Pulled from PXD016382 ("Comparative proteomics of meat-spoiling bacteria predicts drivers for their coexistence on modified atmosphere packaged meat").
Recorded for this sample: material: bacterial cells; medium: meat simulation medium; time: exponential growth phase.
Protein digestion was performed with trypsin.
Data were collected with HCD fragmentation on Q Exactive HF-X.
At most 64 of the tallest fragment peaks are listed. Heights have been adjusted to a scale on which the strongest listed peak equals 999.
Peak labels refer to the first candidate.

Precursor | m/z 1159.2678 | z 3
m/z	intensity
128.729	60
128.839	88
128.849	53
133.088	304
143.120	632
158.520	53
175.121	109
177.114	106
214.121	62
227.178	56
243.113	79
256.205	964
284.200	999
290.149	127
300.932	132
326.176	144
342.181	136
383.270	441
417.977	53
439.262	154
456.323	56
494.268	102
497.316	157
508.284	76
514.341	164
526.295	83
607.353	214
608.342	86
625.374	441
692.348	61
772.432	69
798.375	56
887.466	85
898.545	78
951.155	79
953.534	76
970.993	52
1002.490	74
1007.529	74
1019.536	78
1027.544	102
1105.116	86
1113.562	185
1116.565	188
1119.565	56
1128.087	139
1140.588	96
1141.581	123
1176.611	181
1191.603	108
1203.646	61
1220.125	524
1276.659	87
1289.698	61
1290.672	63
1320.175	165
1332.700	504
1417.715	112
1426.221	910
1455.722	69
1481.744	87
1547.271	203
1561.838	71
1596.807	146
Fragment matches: a1+ (143.120), int. VN (214.121), int. NQ (243.113), a2+ (256.205), b2+ (284.200), int. VNQ (342.181), b3+ (383.270), b4+ (497.316), b5-NH3+ (608.342), b5+ (625.374), y7+ (692.348), y18++ (970.993), y19++ (1027.544), y21++ (1113.562), b22-H2O++ (1176.611), y23++ (1191.603), y12+ (1203.646), y24++ (1220.125), y25++ (1276.659), b13-H2O+ (1289.698), b13-NH3+ (1290.672), y26++ (1320.175), y28-NH3++ (1417.715), y28++ (1426.221), y29-NH3++ (1481.744), y30++ (1547.271), y15+ (1561.838), y31++ (1596.807)
Hits:
* (+57.02)-ILVNQPDSIGGVGDIYTDAMRPSLTLGTGSWGK, 0.40